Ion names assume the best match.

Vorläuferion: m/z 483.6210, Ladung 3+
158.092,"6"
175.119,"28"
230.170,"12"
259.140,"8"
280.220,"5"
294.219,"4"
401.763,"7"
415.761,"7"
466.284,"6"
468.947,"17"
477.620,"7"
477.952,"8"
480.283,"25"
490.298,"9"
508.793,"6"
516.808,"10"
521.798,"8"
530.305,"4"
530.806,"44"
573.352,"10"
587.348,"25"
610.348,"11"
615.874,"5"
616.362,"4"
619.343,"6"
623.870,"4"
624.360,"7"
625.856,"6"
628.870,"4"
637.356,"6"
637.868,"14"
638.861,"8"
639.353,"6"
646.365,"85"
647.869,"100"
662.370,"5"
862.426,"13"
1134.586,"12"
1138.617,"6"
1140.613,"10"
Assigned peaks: 530.806 b6^2+ | 175.119 y1 | 587.348 b7^2+ | 480.283 b5^2+ | 637.868 b8^2+ | 862.426 y8 | 230.170 intact tag | 490.298 y4 | 259.140 y2-NH3 | 521.798 b6-H2O^2+ | 477.952 p-H2O^3+ isotope | 477.620 p-H2O^3+ | 415.761 b4^2+ | 619.343 y5 | 158.092 y1-NH3 | 628.870 b8-H2O^2+ | 294.219 b1^2+
Matches:
#1 (+229.16)-K(+229.16)GGEETLTR (99%)
Monoisotopic mass: 1447.8400 Da | Precursor mass error: +0.8 ppm | Share of listed intensity explained: 40% | Bond coverage: 6 of 8 | Protein match: Uncharacterized protein (CHLRE_09g409350v5, A0A2K3DFI2)

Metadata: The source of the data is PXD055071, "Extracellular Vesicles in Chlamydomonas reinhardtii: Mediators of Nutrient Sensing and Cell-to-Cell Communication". This one is from Chlamydomonas reinhardtii. The sample: material: extracellular vesicles from culture medium. The digest was prepared with trypsin. Setup: Orbitrap Fusion, HCD.